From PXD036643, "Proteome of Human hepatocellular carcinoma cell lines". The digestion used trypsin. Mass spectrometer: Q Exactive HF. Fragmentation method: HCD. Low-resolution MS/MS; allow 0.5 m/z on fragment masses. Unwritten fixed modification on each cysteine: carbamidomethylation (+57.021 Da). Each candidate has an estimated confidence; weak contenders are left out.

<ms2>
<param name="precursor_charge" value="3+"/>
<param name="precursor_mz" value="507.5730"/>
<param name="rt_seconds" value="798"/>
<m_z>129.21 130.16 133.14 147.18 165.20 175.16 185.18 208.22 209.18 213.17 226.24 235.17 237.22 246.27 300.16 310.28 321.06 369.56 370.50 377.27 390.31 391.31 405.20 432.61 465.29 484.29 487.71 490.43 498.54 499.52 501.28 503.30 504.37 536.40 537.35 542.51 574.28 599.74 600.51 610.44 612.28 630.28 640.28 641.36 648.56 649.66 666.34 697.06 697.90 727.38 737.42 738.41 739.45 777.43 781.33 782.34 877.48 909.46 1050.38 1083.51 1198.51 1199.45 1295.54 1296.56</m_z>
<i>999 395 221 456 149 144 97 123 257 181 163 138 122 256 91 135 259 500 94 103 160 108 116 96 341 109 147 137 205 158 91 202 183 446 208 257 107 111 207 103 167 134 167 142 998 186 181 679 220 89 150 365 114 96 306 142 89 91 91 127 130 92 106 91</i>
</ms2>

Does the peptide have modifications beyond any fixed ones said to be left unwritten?
No reportable modification.

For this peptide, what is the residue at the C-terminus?
K, that is, lysine.

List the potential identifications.
KPPDSSKDECMVK
Probability: 99%
Could also be: none found

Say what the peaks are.
y1-H2O	129.21
y1	147.18
b2-H2O	208.22
b2-NH3	209.18
b2	226.24
y2	246.27
y3	377.27
y12+++	465.29
y4	537.35
y9++	542.51
y10++	599.74
b6	612.28
y11++	648.56
y5	666.34
y12++	697.06
y6	781.33
y6 isotope	782.34
y7	909.46
y9	1083.51
y10	1198.51
y10 isotope	1199.45
y11	1295.54
y11 isotope	1296.56